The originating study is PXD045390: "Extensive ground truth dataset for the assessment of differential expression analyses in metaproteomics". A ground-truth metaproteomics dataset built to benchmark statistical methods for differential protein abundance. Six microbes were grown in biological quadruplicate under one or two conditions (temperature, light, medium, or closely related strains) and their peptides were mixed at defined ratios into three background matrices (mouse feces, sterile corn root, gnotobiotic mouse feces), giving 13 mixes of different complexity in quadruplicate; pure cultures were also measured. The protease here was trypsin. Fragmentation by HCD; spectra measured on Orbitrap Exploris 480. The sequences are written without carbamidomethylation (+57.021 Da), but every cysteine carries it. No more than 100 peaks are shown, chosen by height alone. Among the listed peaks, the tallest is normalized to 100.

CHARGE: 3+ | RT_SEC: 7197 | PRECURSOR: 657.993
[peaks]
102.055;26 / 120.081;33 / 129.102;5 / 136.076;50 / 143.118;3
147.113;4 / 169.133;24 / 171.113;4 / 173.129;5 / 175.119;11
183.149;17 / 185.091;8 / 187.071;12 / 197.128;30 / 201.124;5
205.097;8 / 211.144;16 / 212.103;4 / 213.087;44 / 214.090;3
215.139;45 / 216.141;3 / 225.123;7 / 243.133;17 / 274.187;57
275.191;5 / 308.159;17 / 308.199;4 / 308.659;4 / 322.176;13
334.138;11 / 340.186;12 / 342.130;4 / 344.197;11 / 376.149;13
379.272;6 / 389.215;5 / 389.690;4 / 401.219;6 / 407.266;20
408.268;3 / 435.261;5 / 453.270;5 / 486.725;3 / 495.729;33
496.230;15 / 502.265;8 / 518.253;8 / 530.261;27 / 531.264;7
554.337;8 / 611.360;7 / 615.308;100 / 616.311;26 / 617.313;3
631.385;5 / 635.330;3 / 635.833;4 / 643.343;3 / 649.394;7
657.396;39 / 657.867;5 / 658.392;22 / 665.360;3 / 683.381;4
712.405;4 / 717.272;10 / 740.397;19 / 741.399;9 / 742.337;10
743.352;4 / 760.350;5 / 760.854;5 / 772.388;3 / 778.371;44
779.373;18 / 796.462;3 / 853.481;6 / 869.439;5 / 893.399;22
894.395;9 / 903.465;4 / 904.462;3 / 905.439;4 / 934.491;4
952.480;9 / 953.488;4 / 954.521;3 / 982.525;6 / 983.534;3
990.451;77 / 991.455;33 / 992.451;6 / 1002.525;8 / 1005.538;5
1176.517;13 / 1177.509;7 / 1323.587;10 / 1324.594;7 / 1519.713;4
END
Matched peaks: 102.055 [a1], 120.081 [F immonium], 136.076 [Y immonium], 169.133 [int(PV-CO)], 175.119 [y1], 183.149 [int(LP-CO)], 185.091 [int(PD-CO)], 187.071 [int(GE)], 197.128 [int(PV)], 205.097 [int(FG)], 211.144 [int(LP)], 213.087 [int(PD)], 214.090 [int(PD) iso1], 215.139 [a2], 216.141 [a2 iso1], 225.123 [b2-H2O], 243.133 [b2], 274.187 [y2], 275.191 [y2 iso1], 308.159 [y5²⁺], 308.199 [int(PLP)], 308.659 [y5²⁺ iso1], 322.176 [b3-H2O], 334.138 [int(FGE)], 340.186 [b3], 342.130 [int(EPD)], 344.197 [int(PVF)], 376.149 [int(PDY)], 389.215 [y3], 389.690 [y6²⁺], 401.219 [int(PVFG)], 407.266 [int(PLPV)], 408.268 [int(PLPV) iso1], 435.261 [b4-H2O], 453.270 [b4], 486.725 [y8-H2O²⁺], 495.729 [y8²⁺], 496.230 [y8²⁺ iso1], 518.253 [y4], 530.261 [int(PVFGE)], 531.264 [int(PVFGE) iso1], 554.337 [int(PLPVF)], 615.308 [y5], 616.311 [y5 iso1], 617.313 [y5 iso2], 631.385 [b6-H2O], 649.394 [b6], 717.272 [int(PDYPED)], 760.350 [y13²⁺], 760.854 [y13²⁺ iso1], 778.371 [y6], 779.373 [y6 iso1], 796.462 [b7], 853.481 [b8], 893.399 [y7], 894.395 [y7 iso1], 982.525 [b9], 983.534 [b9 iso1], 990.451 [y8], 991.455 [y8 iso1], 992.451 [y8 iso2], 1176.517 [y10], 1323.587 [y11], 1324.594 [y11 iso1], 1519.713 [y13]
Assignment: ELPLPVFGEPDYPEDVR
Confidence: firm
Theoretical neutral mass: 1970.9626 Da | Intensity explained: 82% | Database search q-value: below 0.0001